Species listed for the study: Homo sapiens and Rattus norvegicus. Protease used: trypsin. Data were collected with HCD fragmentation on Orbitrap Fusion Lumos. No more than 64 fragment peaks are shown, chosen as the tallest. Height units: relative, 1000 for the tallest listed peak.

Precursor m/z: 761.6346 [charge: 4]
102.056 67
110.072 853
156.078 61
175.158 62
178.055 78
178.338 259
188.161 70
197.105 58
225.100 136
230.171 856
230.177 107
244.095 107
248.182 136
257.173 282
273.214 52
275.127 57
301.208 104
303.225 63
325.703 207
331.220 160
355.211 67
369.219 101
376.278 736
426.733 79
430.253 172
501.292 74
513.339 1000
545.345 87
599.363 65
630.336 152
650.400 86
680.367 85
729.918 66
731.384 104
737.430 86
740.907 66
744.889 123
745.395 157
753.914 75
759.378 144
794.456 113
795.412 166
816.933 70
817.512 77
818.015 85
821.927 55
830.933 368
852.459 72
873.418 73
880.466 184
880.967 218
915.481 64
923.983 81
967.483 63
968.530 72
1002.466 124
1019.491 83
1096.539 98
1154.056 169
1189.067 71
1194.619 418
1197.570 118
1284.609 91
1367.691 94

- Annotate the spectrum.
  376.28: y1+ +K[TMT6plex], 513.34: y2+ +H, 257.17: y2++, 650.40: y3+ +H, 325.70: y3++, 737.43: y4+ +S, 369.22: y4++, 852.46: y5+ +D, 426.73: y5++, 967.48: y6+ +D, 1096.54: y7+ +E, 1197.57: y8+ +T, 1284.61: y9+ +S, 301.21: b1+ +[TMT6plex]-A, 430.25: b2+ +E, 501.29: b3+ +A, 630.34: b4+ +E, 759.38: b5+ +E, 873.42: b6+ +N, 1002.47: b7+ +E, 680.37: b8++ +K[TMT6plex], 744.89: b9++ +E, 795.41: b10++ +T, 830.93: b11++ +A, 880.47: b12++ +V, 923.98: b13++ +S, 1154.06: b17++, 821.93: b11-H2O++, 1189.07: b18-NH3++, 273.21: a1+, 731.38: a5+, 197.11: internal-SH-CO, 225.10: internal-SH, 244.10: internal-EN, 275.13: internal-HH, 102.06: imm. E, 110.07: imm. H, 230.17: intact tag, 745.40: b9++ isotope, 880.97: b12++ isotope

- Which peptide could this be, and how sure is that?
  [TMT6plex]-AEAEENEK[TMT6plex]ETAVSTEDDSHHK[TMT6plex] (prob. 99%)

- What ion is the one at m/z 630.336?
  Assignment for m/z 630.336: b4+, i.e. the first 4 residues (AEAE), charge 1+.

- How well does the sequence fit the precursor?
  The calculated m/z equals 761.6319; accordingly, the error equals +3.5 ppm.